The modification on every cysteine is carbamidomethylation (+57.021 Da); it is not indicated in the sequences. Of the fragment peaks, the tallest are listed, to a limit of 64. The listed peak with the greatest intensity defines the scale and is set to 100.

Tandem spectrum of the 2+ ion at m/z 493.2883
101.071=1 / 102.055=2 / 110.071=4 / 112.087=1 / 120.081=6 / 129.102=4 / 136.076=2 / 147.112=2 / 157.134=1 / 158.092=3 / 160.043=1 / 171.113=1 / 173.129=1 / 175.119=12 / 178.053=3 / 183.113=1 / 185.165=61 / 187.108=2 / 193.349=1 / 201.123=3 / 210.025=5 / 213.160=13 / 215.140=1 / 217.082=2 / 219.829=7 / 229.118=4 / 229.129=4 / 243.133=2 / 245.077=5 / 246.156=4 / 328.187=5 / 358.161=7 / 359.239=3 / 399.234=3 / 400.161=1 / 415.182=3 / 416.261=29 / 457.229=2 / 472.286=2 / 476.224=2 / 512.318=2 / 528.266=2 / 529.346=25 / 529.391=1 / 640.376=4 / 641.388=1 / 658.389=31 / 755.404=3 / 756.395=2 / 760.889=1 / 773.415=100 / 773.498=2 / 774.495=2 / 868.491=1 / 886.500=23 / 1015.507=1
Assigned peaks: [(101.071, "immonium Q"), (102.055, "immonium E"), (112.087, "immonium R-17"), (158.092, "y1-17"), (175.119, "y1"), (185.165, "a2"), (213.160, "b2"), (215.140, "int(EL-28)"), (217.082, "int(DE-28)"), (243.133, "int(EL)"), (245.077, "int(DE)"), (328.187, "b3"), (358.161, "int(DEL)"), (399.234, "y3-17"), (416.261, "y3"), (457.229, "b4"), (512.318, "y4-17"), (529.346, "y4"), (640.376, "y5-18"), (658.389, "y5"), (755.404, "y6-18"), (756.395, "y6-17"), (773.415, "y6")]
Matches:
- LVDELQLR - 95%
Modified residues: none | Elemental formula: C43H76N12O14 | Theoretical neutral mass: 984.5604 Da | Share of listed intensity explained: 76% | Bond coverage: 5 of 7 | Precursor neutral mass: 984.562 Da

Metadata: Sample species: Homo sapiens. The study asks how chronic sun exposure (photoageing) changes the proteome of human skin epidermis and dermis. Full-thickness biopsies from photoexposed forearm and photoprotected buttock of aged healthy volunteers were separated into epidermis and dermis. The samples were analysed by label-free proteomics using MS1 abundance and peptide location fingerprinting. Sample conditions: material: skin epidermis. Peptides were produced with trypsin as the protease. Fragment spectra were generated by HCD and measured on Q Exactive.